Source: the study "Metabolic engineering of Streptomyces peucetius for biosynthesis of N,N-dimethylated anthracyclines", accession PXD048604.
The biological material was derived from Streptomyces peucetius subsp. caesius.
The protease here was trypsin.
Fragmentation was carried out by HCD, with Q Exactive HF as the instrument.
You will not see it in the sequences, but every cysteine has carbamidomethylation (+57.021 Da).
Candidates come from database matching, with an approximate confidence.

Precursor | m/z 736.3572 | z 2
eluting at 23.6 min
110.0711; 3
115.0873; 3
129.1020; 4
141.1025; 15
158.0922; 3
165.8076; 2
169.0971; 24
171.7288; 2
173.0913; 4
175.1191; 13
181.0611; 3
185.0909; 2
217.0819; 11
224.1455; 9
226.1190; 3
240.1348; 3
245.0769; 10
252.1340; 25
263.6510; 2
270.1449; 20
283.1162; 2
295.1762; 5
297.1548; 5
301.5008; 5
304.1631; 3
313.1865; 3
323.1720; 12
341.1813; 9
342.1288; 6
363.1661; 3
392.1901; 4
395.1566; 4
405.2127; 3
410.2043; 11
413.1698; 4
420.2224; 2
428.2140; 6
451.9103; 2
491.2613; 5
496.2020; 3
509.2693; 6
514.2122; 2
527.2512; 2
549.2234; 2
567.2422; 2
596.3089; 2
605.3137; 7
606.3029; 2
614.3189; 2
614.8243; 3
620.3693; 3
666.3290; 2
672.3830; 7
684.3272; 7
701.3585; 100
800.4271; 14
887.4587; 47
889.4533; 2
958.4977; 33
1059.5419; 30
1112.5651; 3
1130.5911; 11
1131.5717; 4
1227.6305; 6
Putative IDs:
#1 DEPATASVPAQTER (confidence 99%)
Precursor error: +3.3 ppm
Intensity explained: 78%
Cleavages seen: 10 of 13
Precursor neutral mass: 1470.700 Da
Stretches of unproven order: D1-E2, P9-Q11
Matched peaks: int. PA-28 141.10, y1-17 158.09, int. PA 169.10, int. AT 173.09, y1 175.12, a2 217.08, b2 245.08, int. PAT-18 252.13, int. PAT 270.14, int. PAQ 297.15, y2 304.16, int. PATA 341.18, b3 342.13, b4-18 395.16, y3 405.21, b4 413.17, int. PATAS 428.21, b5-18 496.20, b5 514.21, b6-18 567.24, y12-18(2+) 605.31, y12(2+) 614.32, y12(2+) isotope 614.82, y6-17 684.33, y6 701.36, y7 800.43, y8 887.46, y9 958.50, y10 1059.54, y11-18 1112.57, y11 1130.59, y12 1227.63